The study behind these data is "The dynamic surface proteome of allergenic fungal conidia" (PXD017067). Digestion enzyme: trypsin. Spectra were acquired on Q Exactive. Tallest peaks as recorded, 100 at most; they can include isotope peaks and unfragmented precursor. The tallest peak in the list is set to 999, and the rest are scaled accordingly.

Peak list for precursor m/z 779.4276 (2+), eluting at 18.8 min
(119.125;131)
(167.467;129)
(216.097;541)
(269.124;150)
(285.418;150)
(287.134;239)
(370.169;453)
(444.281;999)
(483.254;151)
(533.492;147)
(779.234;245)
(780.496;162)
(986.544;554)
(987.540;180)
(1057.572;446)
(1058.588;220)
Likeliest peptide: TNATIAPTTTAAPVTK
Certainty: 0.90
Modifications: none | Monoisotopic mass: 1556.8410 Da | Matched intensity: 76% | Observed mass: 1556.841 Da | Order not fixed by the main ion series: T1-N2, T4-I5, P7-A12, P13-K16
What each peak is: y4 444.281 | y10 986.544 | y11 1057.572 | b2 216.097 | b3 287.134 | b3-H2O 269.124 | b4-H2O 370.169 | b5-H2O 483.254 | y10 isotope 987.540